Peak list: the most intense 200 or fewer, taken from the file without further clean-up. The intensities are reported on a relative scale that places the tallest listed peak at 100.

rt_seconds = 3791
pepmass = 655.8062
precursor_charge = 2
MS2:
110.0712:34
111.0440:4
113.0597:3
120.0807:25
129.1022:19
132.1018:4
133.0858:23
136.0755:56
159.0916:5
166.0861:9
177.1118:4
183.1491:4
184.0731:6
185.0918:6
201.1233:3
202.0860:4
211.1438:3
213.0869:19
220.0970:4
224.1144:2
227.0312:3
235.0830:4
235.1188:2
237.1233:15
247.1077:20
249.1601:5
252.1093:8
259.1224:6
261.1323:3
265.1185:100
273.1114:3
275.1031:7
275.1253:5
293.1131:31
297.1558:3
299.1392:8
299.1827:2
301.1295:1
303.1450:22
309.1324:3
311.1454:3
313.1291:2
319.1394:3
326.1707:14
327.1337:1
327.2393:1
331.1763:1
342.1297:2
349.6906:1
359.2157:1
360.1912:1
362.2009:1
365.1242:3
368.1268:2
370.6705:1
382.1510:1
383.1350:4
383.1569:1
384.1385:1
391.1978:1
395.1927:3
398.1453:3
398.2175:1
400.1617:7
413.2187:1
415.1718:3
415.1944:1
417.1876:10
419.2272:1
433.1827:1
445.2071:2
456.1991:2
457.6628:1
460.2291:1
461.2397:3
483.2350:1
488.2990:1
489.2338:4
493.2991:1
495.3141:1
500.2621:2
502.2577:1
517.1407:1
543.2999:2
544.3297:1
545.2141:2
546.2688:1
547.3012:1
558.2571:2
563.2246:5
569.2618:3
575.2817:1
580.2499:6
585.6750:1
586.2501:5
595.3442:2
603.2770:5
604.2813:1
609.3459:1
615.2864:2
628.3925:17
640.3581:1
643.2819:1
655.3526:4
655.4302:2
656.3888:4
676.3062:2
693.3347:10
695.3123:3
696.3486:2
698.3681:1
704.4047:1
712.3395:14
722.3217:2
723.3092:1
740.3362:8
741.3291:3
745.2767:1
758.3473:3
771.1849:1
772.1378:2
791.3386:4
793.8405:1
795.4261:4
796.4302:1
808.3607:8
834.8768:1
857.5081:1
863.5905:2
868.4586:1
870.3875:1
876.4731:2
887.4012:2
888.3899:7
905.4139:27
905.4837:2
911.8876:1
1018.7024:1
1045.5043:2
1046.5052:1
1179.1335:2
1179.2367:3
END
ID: EYIPDLYNHF, 99%
Elemental formula: C63H83N13O18; Theoretical neutral mass: 1309.5979 Da; Precursor mass error: -0.0 ppm; Explained intensity: 57%; Precursor neutral mass: 1309.598 Da; Residues the ladder does not order: E1-Y2
Annotation:
110.0712 → imm(H)
120.0807 → imm(F)
136.0755 → imm(Y)
166.0861 → y1
183.1491 → int. IP-CO
185.0918 → int. PD-CO
211.1438 → int. IP
213.0869 → int. PD
224.1144 → int. NH-CO
252.1093 → int. NH
265.1185 → a2
275.1031 → b2-H2O
293.1131 → b2
303.1450 → y2
326.1707 → int. IPD
391.1978 → int. LYN
400.1617 → y3-NH3
415.1718 → int. YNH
417.1876 → y3
489.2338 → int. YIPD
563.2246 → y4-NH3
580.2499 → y4
603.2770 → int. PDLYN
604.2813 → int. PDLYN+i
676.3062 → y5-NH3
693.3347 → y5
740.3362 → int. PDLYNH
791.3386 → y6-NH3
808.3607 → y6
887.4012 → y7-H2O
888.3899 → y7-NH3
905.4139 → y7

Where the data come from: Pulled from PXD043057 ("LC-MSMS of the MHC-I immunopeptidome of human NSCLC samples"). Organism(s): Homo sapiens. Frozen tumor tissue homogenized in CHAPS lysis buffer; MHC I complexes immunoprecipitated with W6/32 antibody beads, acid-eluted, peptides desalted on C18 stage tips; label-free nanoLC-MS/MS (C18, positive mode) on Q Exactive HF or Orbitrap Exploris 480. These peptides were analyzed without prior protease digestion.